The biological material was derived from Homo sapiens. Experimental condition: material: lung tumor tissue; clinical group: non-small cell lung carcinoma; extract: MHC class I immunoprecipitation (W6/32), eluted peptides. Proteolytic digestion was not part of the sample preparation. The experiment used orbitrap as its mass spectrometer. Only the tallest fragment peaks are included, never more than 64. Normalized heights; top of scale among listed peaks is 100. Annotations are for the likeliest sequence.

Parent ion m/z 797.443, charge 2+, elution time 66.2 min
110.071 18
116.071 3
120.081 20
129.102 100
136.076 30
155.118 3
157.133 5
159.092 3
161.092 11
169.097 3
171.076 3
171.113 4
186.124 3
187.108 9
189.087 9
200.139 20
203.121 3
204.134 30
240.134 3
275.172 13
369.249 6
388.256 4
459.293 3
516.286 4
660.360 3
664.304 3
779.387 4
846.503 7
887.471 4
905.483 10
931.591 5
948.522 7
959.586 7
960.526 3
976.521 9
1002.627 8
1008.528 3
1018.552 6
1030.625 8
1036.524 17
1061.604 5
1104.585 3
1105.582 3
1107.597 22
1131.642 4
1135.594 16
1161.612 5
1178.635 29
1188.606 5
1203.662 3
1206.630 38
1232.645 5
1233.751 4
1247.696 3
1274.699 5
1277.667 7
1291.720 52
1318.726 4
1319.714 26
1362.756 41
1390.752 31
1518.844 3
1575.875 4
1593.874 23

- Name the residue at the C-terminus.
  Glycine, written G.

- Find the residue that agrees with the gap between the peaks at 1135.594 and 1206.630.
  Observed 71.036, residue mass 71.037, matched to alanine (A).

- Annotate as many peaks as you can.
  y2: 204.134
y3: 275.172
y4: 388.256
y5: 459.293
y11: 1233.751
b2: 189.087
b6: 664.304
b8: 905.483
b9: 1036.524
b10: 1135.594
b11: 1206.630
b12: 1319.714
b12++: 660.360
b13: 1390.752
b14: 1518.844
y2-H2O: 186.124
y2-NH3: 187.108
b2-H2O: 171.076
b8-H2O: 887.471
a2: 161.092
a9: 1008.528
a10: 1107.597
a11: 1178.635
a12: 1291.720
a13: 1362.756
precursor: 1593.874
imm(F): 120.081

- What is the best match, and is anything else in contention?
  TSGDFRKLMVALAKG
Match confidence: very strong
Also possible: nothing close

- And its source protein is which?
  Annexin A2 (ANXA2, P07355), residues 163 to 177 (not unique: other genes encoding it, 1).

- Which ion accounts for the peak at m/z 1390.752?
  Assignment for m/z 1390.752: b13, i.e. the first 13 residues (TSGDFRKLMVALA), charge 1+.